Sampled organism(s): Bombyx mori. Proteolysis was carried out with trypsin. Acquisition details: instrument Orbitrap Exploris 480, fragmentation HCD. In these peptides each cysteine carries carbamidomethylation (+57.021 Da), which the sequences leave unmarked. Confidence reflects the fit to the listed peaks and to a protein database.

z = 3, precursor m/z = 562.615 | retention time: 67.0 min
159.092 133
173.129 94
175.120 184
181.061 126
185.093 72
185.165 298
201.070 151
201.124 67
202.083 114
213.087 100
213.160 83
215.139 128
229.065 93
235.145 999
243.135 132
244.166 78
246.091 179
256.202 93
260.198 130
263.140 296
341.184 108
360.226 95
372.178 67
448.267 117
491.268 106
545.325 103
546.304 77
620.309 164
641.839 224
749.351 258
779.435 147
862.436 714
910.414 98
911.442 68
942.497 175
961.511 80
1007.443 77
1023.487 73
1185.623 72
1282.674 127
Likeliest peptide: MNSAPDKYYNELIK (0.90)
Chemical formula: C75H116N18O24S | Calculated monoisotopic mass: 1684.8131 Da | Explained intensity: 18% | Bonds covered: 6 of 13 | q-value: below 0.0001
Peak identities: 641.84: y10^2 | 246.09: b2 | 942.50: y7 | 779.44: y6 | 260.20: y2 | 1282.67: y10 | 229.07: b2-NH3 | 1185.62: y9
Probable co-eluting peptide: YVLEEMNVK [z=2] - 263.14: b2 | 360.23: y3 | 491.27: y4 | 620.31: y5 | 749.35: y6 | 862.44: y7 | 961.51: y8